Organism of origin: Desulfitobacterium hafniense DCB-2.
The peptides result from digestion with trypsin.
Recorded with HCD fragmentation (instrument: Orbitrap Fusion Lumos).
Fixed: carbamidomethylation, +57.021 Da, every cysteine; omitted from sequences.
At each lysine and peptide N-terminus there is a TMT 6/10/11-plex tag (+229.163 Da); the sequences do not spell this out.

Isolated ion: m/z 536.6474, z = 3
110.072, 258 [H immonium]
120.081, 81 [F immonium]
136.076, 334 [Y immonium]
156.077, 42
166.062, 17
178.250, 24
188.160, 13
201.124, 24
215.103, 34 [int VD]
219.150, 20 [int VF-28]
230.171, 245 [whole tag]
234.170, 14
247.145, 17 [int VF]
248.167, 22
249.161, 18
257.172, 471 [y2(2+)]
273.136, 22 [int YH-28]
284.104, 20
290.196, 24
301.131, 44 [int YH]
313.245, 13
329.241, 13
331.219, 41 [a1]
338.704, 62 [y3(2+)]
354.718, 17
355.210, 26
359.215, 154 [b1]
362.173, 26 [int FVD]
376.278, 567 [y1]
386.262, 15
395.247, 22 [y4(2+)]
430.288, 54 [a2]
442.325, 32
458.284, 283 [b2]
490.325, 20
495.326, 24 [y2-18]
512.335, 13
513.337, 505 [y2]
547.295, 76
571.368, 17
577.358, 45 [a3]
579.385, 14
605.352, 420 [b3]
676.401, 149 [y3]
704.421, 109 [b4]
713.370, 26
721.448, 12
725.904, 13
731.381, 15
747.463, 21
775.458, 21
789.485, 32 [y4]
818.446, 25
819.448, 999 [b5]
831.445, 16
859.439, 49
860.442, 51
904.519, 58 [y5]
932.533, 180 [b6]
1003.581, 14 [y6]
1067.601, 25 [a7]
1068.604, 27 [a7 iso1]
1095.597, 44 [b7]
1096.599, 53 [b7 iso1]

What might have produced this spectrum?
EVFVDLYHK [99%]

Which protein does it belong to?
Valine--tRNA ligase (valS, B8FVG4), residues 160 to 168.